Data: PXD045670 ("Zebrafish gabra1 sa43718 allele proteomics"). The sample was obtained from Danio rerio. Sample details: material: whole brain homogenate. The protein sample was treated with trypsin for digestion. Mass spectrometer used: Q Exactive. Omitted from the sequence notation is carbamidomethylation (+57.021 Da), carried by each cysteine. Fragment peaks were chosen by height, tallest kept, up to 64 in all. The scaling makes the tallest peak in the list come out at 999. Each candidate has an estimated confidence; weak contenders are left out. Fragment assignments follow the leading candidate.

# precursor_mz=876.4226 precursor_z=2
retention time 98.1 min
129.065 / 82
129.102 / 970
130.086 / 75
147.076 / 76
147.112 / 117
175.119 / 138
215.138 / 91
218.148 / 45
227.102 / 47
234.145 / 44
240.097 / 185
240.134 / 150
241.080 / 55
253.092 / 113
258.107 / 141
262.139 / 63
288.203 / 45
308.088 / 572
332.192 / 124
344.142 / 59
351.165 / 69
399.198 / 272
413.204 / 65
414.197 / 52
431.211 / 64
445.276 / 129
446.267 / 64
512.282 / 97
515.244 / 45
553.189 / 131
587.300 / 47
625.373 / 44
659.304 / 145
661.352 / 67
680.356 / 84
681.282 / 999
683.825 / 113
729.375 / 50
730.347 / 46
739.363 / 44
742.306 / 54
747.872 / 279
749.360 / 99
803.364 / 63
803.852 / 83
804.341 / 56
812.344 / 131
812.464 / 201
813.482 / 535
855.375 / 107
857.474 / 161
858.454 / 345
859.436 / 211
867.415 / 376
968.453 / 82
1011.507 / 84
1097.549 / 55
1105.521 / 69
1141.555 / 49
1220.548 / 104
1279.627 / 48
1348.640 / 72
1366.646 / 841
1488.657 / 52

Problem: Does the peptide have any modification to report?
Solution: No reportable modification.

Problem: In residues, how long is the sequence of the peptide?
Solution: It has 14 residues.

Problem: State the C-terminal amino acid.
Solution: Lysine, symbol K.

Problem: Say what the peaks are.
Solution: y1 147.112, y2 262.139, y3 399.198, y4 512.282, y8 1011.507, y11 1366.646, y11(2+) 683.825, y12(2+) 747.872, b2 258.107, b13(2+) 803.364, y1-H2O 129.102, y1-NH3 130.086, y11-H2O 1348.640, y12-NH3(2+) 739.363, b2-H2O 240.097, b2-NH3 241.080, p-H2O(2+) 867.415

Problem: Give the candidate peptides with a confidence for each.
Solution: EQKPEEEEQLIHDK - 0.99

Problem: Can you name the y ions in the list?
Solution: y1, y2, y3, y4, y8, y11 and y12.

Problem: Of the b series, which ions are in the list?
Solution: b2 and b13.

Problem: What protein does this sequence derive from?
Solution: Solute carrier family 12 member 5 isoform X2 (slc12a5a, A0AC58JWK6), residues 987 to 1000.